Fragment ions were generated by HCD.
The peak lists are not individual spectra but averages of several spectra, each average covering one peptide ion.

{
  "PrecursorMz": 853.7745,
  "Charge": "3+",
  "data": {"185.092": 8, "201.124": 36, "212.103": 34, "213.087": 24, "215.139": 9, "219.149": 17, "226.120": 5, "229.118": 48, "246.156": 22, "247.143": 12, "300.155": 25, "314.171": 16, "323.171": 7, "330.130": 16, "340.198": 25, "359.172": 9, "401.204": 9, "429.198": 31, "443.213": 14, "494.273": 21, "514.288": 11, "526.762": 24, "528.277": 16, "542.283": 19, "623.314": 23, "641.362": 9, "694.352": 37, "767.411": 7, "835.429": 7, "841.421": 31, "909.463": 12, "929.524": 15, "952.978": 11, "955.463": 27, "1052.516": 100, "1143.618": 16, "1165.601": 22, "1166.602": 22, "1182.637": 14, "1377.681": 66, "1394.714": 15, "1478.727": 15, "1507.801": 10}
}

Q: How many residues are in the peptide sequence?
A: Residue count: 23.

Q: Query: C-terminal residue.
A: Residue: arginine (R).

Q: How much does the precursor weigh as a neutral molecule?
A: It is 2558.302 Da, since (m/z − 1.00728) × 3 gives that value.

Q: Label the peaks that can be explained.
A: {"internal SP": 185.092, "a2": 201.124, "internal PN": 212.103, "internal PD": 213.087, "b2": 229.118, "y2": 246.156, "b3": 300.155, "internal AEI": 314.171, "internal EAE": 330.130, "internal PNK": 340.198, "internal PNF": 359.172, "a4": 401.204, "b4": 429.198, "internal EAEI": 443.213, "y4": 494.273, "a5": 514.288, "y9++": 526.762, "b5": 542.283, "y5": 623.314, "y6": 694.352, "y7": 841.421, "y16++": 909.463, "y17++": 952.978, "y8": 955.463, "y9": 1052.516, "y10": 1165.601, "y10 isotope": 1166.602, "b11": 1182.637, "y12": 1377.681, "b13": 1394.714, "y13": 1478.727, "b14": 1507.801}

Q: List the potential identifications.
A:
#1 VEAEIISPNKTPDLPNFAETFAR 99%